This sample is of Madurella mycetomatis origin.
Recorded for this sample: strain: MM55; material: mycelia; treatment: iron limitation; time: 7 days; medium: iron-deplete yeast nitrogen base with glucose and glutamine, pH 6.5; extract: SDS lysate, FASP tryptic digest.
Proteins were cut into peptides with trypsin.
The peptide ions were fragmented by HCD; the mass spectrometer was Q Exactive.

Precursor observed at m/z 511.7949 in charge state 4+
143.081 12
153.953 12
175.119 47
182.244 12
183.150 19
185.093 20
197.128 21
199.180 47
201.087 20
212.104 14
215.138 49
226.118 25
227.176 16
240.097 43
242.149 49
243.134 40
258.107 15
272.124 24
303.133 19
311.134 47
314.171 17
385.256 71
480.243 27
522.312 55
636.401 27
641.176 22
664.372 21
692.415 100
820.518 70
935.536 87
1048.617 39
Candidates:
1. GALLEQAAELIDKGIHPIR, 0.90
Molecular formula: C91H154N26O27; Cleavages seen: 8 of 18; Protein match: T-complex protein 1 subunit epsilon (MMYC01_200049, A0A150AS76); Residues: 119-137; Peptide ends: one end was not made by the enzyme
Peak identities:
* 692.415 = y6
* 935.536 = y8
* 385.256 = y3
* 820.518 = y7
* 522.312 = y4
* 215.138 = internal LE-CO
* 242.149 = b3
* 199.180 = internal LL-CO
* 175.119 = y1
* 240.097 = internal EQ-H2O
* 243.134 = internal LE
* 1048.617 = y9
* 272.124 = internal AAE
* 201.087 = internal AE
* 314.171 = internal AEL
* 227.176 = internal LL
* 258.107 = internal EQ
* 143.081 = internal AA